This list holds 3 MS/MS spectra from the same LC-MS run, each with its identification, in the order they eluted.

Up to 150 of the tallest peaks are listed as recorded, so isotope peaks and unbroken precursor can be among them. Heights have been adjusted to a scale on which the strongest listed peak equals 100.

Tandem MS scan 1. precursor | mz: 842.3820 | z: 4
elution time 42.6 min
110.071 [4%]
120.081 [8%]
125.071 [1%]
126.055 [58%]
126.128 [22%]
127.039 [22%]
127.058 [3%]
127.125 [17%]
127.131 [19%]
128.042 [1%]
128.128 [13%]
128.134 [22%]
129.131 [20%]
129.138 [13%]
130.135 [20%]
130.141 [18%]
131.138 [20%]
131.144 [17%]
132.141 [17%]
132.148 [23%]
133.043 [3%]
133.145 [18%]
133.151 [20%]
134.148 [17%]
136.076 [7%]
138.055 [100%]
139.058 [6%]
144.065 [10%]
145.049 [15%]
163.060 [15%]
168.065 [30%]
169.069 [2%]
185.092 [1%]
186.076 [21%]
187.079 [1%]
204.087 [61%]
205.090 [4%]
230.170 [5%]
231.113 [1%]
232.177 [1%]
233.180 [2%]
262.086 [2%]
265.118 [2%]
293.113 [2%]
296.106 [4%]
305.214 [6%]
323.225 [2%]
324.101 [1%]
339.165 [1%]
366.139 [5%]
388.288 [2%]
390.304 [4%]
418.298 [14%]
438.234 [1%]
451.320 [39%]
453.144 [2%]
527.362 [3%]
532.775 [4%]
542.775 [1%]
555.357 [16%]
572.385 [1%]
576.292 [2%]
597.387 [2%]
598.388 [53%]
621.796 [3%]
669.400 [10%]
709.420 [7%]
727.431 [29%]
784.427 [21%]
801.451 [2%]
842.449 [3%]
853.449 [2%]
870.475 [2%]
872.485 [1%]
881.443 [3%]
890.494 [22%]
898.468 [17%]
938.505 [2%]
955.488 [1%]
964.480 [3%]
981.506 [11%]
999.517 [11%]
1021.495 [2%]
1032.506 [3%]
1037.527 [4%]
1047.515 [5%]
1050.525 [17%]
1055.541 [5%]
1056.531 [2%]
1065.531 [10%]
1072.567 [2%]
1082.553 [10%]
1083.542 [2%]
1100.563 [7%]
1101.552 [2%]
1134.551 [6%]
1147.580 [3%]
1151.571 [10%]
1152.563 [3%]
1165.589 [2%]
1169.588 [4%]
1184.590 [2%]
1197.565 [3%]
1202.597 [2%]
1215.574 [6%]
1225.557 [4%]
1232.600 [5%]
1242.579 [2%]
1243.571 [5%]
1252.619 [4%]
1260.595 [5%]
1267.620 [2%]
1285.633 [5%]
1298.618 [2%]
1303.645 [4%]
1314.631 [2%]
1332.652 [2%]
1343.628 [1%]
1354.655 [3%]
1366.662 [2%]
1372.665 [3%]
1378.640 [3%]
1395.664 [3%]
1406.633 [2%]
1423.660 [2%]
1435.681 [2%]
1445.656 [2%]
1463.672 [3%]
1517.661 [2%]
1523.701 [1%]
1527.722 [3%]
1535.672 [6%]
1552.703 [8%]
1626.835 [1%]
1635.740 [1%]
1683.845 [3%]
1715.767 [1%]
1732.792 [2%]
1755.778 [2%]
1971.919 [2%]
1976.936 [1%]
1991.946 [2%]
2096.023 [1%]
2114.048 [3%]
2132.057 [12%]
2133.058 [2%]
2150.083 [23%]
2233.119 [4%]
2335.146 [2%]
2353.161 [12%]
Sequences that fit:
1. (+304.21)-LHNDN(+1216.42)TTC(+57.02)YEFK(+304.21) | 90%
Precursor error: +0.0 ppm
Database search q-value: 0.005
Annotation: 451.32 is y1, 598.39 is y2, 727.43 is y3, 890.49 is y4, 1050.53 is y5, 1151.57 is y6, 576.29 is y6^2+, 1252.62 is y7, 1366.66 is y8, 1732.79 is y11, 418.30 is b1, 555.36 is b2, 669.40 is b3, 784.43 is b4, 898.47 is b5, 999.52 is b6, 1100.56 is b7, 1260.60 is b8, 1423.66 is b9, 1552.70 is b10, 709.42 is y3-H2O, 872.49 is y4-H2O, 1032.51 is y5-H2O, 1134.55 is y6-NH3, 1463.67 is y9-H2O, 881.44 is b5-NH3, 981.51 is b6-H2O, 1082.55 is b7-H2O, 1083.54 is b7-NH3, 1242.58 is b8-H2O, 1243.57 is b8-NH3, 621.80 is b8-H2O^2+, 1406.63 is b9-NH3, 1535.67 is b10-NH3, 390.30 is a1, 527.36 is a2, 870.48 is a5, 1072.57 is a7, 1232.60 is a8, 1395.66 is a9, 138.06 is ox HexNAc fragment, 144.07 is ox HexNAc fragment, 168.07 is ox HexNAc-2H2O, 186.08 is ox HexNAc-H2O, 204.09 is ox HexNAc, 366.14 is ox HexHexNAc, 2150.08 is Y0, 2353.16 is Y1, 262.09 is internal TC(+57.02), 265.12 is internal YE-CO, 293.11 is internal YE, 296.11 is internal C(+57.02)Y-CO, 324.10 is internal C(+57.02)Y, 453.14 is internal C(+57.02)YE, 110.07 is Imm-H, 120.08 is Imm-F, 133.04 is Imm-C(cam), 136.08 is Imm-Y, 305.21 is tag ion, 126.13 is tag reporter, 127.13 is tag reporter, 127.13 is tag reporter, 128.13 is tag reporter, 128.13 is tag reporter, 129.13 is tag reporter, 129.14 is tag reporter, 130.14 is tag reporter, 130.14 is tag reporter, 131.14 is tag reporter, 131.14 is tag reporter, 132.14 is tag reporter, 132.15 is tag reporter, 133.15 is tag reporter, 133.15 is tag reporter, 134.15 is tag reporter, 139.06 is ox HexNAc fragment isotope, 169.07 is ox HexNAc-2H2O isotope, 187.08 is ox HexNAc-H2O isotope, 205.09 is ox HexNAc isotope

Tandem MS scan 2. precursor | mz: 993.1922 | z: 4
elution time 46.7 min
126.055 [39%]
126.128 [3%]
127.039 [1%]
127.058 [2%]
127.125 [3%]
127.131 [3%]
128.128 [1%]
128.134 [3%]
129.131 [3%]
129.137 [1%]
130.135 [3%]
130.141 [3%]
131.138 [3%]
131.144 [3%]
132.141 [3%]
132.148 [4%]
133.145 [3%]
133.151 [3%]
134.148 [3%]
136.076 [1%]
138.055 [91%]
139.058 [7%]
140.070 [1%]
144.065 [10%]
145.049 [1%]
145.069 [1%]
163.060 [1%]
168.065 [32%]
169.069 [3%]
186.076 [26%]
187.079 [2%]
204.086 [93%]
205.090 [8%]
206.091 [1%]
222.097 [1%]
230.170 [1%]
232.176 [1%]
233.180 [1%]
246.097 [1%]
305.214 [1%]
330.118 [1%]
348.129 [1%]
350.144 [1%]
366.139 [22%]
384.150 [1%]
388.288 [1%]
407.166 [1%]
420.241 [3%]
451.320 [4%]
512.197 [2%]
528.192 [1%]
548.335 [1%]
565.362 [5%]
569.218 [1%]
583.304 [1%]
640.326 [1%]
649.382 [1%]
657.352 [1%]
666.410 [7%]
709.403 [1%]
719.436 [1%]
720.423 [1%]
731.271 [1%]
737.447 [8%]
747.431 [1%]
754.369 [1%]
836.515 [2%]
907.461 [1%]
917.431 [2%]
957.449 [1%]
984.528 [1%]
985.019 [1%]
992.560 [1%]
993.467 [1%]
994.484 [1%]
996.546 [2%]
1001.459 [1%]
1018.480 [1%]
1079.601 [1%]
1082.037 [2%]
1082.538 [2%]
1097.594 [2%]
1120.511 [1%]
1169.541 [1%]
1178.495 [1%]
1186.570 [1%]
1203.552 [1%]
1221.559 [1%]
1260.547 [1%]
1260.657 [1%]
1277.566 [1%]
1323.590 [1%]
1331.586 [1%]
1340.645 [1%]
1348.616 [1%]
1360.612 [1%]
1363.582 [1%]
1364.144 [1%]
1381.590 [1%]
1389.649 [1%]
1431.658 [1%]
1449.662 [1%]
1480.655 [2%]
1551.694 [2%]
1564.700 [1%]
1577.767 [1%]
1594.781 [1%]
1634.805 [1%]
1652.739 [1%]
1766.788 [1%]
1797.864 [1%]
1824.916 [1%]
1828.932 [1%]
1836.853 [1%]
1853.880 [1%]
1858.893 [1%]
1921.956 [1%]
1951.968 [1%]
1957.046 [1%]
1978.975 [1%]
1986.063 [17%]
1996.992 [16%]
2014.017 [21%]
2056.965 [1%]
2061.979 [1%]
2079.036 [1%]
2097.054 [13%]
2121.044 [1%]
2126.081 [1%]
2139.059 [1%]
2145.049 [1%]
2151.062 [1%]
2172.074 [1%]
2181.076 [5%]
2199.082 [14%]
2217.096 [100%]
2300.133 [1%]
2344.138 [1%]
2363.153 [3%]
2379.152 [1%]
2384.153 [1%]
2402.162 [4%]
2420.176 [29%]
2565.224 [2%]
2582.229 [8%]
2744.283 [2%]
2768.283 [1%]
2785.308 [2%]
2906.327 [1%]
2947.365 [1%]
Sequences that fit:
1. (+304.21)-DYGNYTC(+57.02)VATNK(+304.21) with an N-glycan of about 1956 Da, composition not settled | 90%
Annotation: 451.32 is y1, 565.36 is y2, 666.41 is y3, 737.45 is y4, 836.52 is y5, 996.55 is y6, 1097.59 is y7, 1260.66 is y8, 420.24 is b1, 583.30 is b2, 754.37 is b4, 917.43 is b5, 719.44 is y4-H2O, 138.06 is ox HexNAc fragment, 144.07 is ox HexNAc fragment, 168.07 is ox HexNAc-2H2O, 186.08 is ox HexNAc-H2O, 204.09 is ox HexNAc, 366.14 is ox HexHexNAc, 512.20 is ox HexHexNAcFuc, 2014.02 is Y0, 2217.10 is Y1, 2363.15 is Y1+Fuc, 2420.18 is Y2, 2582.23 is Y3, 2744.28 is Y4, 305.21 is tag ion, 126.13 is tag reporter, 127.13 is tag reporter, 127.13 is tag reporter, 128.13 is tag reporter, 128.13 is tag reporter, 129.13 is tag reporter, 129.14 is tag reporter, 130.14 is tag reporter, 130.14 is tag reporter, 131.14 is tag reporter, 131.14 is tag reporter, 132.14 is tag reporter, 132.15 is tag reporter, 133.15 is tag reporter, 133.15 is tag reporter, 134.15 is tag reporter, 139.06 is ox HexNAc fragment isotope, 145.07 is ox HexNAc fragment isotope, 169.07 is ox HexNAc-2H2O isotope, 187.08 is ox HexNAc-H2O isotope, 205.09 is ox HexNAc isotope, 206.09 is ox HexNAc 2nd isotope

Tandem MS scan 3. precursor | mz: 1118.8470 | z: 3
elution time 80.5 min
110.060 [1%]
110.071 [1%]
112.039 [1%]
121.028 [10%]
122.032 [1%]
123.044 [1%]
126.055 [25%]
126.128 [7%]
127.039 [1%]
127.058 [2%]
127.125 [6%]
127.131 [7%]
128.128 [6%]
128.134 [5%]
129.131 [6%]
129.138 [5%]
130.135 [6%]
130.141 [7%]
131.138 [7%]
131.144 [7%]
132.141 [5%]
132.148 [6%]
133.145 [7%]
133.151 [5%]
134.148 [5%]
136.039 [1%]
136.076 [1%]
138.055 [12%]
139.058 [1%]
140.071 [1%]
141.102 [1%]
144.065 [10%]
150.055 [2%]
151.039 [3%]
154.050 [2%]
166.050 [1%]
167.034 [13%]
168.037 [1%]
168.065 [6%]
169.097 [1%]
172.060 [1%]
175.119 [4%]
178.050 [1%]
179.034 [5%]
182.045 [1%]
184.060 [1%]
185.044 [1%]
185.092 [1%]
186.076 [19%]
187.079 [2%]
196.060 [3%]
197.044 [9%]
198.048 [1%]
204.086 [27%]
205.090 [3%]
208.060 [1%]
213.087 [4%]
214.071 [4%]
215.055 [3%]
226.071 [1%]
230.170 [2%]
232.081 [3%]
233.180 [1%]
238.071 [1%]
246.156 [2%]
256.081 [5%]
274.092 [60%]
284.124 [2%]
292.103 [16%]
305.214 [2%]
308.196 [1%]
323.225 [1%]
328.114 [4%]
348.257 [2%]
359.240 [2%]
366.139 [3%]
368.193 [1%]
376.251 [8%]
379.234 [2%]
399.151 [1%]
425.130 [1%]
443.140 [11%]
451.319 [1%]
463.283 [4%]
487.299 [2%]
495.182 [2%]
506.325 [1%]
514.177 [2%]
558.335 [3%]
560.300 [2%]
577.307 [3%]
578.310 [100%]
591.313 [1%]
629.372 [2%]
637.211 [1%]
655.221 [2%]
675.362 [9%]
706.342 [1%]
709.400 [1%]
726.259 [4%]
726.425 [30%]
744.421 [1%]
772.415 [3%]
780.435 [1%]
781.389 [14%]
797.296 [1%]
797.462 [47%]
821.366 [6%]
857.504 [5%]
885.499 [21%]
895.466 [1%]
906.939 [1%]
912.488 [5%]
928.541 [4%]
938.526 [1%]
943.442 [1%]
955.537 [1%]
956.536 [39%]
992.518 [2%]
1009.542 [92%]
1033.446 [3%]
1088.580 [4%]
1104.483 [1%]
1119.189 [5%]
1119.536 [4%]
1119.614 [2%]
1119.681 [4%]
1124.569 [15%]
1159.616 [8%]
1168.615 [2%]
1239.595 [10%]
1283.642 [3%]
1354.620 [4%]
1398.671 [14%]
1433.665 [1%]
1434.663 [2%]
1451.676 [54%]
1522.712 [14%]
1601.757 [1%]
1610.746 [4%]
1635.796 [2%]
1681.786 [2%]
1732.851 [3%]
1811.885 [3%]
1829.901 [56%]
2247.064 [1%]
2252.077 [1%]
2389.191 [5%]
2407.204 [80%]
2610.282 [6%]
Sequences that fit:
1. (+304.21)-AS(+947.32)DPPLAPDDDPDAPAAQLAR | 90%
Precursor error: -0.8 ppm
Annotation: 175.12 is y1, 246.16 is y2, 359.24 is y3, 487.30 is y4, 558.34 is y5, 629.37 is y6, 726.43 is y7, 797.46 is y8, 912.49 is y9, 1009.54 is y10, 1124.57 is y11, 1239.60 is y12, 1354.62 is y13, 1451.68 is y14, 1522.71 is y15, 1635.80 is y16, 1732.85 is y17, 1829.90 is y18, 376.25 is b1, 463.28 is b2, 578.31 is b3, 675.36 is b4, 772.42 is b5, 885.50 is b6, 956.54 is b7, 1168.62 is b9, 1283.64 is b10, 1398.67 is b11, 1610.75 is b13, 1681.79 is b14, 709.40 is y7-NH3, 780.44 is y8-NH3, 992.52 is y10-NH3, 1811.89 is y18-H2O, 906.94 is y18-NH3^2+, 560.30 is b3-H2O, 348.26 is a1, 744.42 is a5, 857.50 is a6, 928.54 is a7, 138.06 is ox HexNAc fragment, 144.07 is ox HexNAc fragment, 168.07 is ox HexNAc-2H2O, 186.08 is ox HexNAc-H2O, 204.09 is ox HexNAc, 274.09 is ox NeuAc-H2O, 292.10 is ox NeuAc, 366.14 is ox HexHexNAc, 2407.20 is Y0, 2610.28 is Y1, 141.10 is internal AP-CO, 169.10 is internal AP, 185.09 is internal DP-CO, 213.09 is internal DP, 284.12 is internal APD, 308.20 is internal PPL, 328.11 is internal PDD, 368.19 is internal PAAQ, 379.23 is internal PPLA, 399.15 is internal APDD, 443.14 is internal PDDD, 591.31 is internal PPLAPD, 655.22 is internal PDDDPD, 305.21 is tag ion, 126.13 is tag reporter, 127.13 is tag reporter, 127.13 is tag reporter, 128.13 is tag reporter, 128.13 is tag reporter, 129.13 is tag reporter, 129.14 is tag reporter, 130.14 is tag reporter, 130.14 is tag reporter, 131.14 is tag reporter, 131.14 is tag reporter, 132.14 is tag reporter, 132.15 is tag reporter, 133.15 is tag reporter, 133.15 is tag reporter, 134.15 is tag reporter, 139.06 is ox HexNAc fragment isotope, 187.08 is ox HexNAc-H2O isotope, 205.09 is ox HexNAc isotope

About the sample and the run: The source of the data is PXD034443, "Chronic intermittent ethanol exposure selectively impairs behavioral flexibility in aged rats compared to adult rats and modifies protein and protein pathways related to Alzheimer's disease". The analysed material came from Rattus norvegicus. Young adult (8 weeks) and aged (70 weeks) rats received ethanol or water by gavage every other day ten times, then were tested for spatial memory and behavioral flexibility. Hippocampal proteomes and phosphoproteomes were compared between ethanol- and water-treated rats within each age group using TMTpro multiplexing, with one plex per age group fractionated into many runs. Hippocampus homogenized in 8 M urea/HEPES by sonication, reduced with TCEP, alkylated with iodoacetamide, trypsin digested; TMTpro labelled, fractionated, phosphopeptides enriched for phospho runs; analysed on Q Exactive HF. Sample conditions: material: hippocampus; time: young adult (8 weeks old at start); tmt mix: ethanol gavage and water gavage rats; fraction: 22. Digested with trypsin. Instrument of acquisition: Q Exactive HF.